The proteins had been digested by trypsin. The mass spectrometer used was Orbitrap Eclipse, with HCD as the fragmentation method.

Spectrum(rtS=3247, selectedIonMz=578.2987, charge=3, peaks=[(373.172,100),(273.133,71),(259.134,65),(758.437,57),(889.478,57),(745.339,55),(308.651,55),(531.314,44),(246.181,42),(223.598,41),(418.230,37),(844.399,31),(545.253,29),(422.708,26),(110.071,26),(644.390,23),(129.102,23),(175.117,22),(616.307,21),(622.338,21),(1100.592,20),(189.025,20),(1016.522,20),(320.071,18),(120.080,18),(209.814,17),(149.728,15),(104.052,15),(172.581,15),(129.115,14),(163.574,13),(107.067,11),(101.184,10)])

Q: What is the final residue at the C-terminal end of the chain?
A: The residue is lysine (K).

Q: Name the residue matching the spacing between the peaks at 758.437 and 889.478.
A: The gap comes to 131.041. The residue that fits is methionine (M), residue mass 131.040.

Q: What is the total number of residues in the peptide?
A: Number of residues: 16.

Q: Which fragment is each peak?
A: 246.181 is y2+; 418.230 is y4+; 531.314 is y5+; 644.390 is y6+; 758.437 is y7+; 889.478 is y8+; 223.598 is b4++; 545.253 is b5+; 273.133 is b5++; 308.651 is b6++; 745.339 is b7+; 373.172 is b7++; 844.399 is b8+; 422.708 is b8++; 129.102 is y1-H2O+; 104.052 is M immonium; 110.071 is H immonium

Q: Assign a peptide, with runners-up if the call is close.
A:
1. HGHNVAEVMNLIGDVK | confident

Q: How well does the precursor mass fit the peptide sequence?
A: Calculation gives m/z 578.2982, hence an error of +0.9 ppm.

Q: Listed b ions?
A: b4, b5, b6, b7 and b8.

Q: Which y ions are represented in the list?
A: y2, y4, y5, y6, y7 and y8.

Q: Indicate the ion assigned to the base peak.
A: Identity of m/z 373.172: b7++ - the first 7 residues (HGHNVAE), charge 2+.